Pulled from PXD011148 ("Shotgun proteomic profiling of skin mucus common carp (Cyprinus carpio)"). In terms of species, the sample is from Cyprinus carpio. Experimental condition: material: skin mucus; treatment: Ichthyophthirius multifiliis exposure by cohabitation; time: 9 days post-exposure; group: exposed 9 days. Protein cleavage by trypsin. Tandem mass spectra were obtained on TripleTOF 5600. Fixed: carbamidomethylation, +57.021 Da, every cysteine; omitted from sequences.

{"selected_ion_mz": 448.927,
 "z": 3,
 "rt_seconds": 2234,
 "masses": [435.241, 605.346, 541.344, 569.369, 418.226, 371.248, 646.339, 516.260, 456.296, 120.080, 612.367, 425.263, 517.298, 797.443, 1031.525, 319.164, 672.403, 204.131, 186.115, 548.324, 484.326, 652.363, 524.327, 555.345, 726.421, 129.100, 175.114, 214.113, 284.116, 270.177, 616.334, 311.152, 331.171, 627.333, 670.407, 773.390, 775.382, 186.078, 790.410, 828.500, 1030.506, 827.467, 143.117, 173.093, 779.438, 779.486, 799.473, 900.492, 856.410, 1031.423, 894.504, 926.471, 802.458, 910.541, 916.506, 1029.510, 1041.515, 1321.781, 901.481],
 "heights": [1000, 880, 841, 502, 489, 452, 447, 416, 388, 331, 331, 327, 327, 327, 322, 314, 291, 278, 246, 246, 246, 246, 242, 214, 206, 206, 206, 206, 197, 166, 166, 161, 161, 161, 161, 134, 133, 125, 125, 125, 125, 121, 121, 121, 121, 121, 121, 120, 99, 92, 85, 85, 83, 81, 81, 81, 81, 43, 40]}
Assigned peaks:
y3: 435.241
y4: 548.324
y5: 605.346
y7: 790.410
b5: 555.345
b6: 612.367
b8: 797.443
b9: 910.541
y4-64: 484.326
y5-64: 541.344
y7-64: 726.421
y7-17: 773.390
b8-18: 779.438
Interpretation: AKELLGQGLLM(+15.99)R - high, 90%
Calculated mass: 1343.7595 Da
Measured neutral mass: 1343.759 Da